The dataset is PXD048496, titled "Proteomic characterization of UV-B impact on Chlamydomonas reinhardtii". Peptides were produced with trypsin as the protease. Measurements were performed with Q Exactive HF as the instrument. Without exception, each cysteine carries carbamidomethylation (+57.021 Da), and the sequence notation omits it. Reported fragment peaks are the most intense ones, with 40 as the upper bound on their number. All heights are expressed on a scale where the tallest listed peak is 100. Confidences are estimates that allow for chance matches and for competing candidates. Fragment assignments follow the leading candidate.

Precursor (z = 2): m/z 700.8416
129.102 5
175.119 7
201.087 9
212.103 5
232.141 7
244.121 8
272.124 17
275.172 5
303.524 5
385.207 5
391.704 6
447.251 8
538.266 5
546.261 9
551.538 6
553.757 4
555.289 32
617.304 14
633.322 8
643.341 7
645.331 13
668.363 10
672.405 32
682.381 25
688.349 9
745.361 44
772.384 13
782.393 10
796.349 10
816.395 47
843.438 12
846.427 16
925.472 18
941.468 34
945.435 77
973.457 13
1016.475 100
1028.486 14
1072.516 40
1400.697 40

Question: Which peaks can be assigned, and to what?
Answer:
175.119	y1 +R
232.141	y2 +G
546.261	y6
617.304	y7 +A
745.361	y9 +GA
816.395	y10 +A
945.435	y11 +E
1016.475	y12 +A
201.087	b2 +AE
272.124	b3 +A
385.207	b4 +I

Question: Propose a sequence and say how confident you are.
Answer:
  AEAIAEAGAAAGADGR | confident, 99%

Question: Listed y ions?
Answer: y1, y2, y6, y7, y9, y10, y11 and y12.

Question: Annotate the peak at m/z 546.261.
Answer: The ion y6 gives the peak at m/z 546.261; it corresponds to the last 6 residues (AGADGR), charge 1+.

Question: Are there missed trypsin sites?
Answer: The peptide contains none.

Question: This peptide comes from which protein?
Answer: ubiquitinyl hydrolase 1 (CHLRE_02g117850v5, A0A2K3E3G0), residues 1238 to 1253.